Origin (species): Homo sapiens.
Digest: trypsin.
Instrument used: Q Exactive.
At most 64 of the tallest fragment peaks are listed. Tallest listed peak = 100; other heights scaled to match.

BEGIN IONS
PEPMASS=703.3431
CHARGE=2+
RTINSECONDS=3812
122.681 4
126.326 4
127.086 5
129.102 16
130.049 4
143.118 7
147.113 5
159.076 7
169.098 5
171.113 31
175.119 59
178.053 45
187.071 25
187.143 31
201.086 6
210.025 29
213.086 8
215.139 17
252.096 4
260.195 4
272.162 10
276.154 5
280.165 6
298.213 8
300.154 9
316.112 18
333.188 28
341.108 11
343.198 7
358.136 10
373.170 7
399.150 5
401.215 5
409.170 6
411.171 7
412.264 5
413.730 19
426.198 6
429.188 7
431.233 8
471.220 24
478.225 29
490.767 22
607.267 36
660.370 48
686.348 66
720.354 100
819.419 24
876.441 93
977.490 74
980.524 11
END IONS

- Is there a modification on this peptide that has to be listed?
  No, there is none to report.

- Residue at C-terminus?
  Arginine (R).

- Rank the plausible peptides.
  * IGEETGVIETSDR, 0.99

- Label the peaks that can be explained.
  y1 175.119
y4 478.225
y5 607.267
y6 720.354
y7 819.419
y8 876.441
y9 977.490
b2 171.113
b3 300.154
a2 143.118
a3 272.162
int TG 159.076
int GE 187.071
int GEE 316.112

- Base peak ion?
  That's y6 at m/z 720.354, in other words the last 6 residues (IETSDR), charge 1+.

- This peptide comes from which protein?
  Protocadherin Fat 1 (FAT1, Q14517), residues 1084 to 1096.

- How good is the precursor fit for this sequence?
  Theoretical m/z 703.3439; mass error -1.1 ppm.

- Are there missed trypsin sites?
  There are none.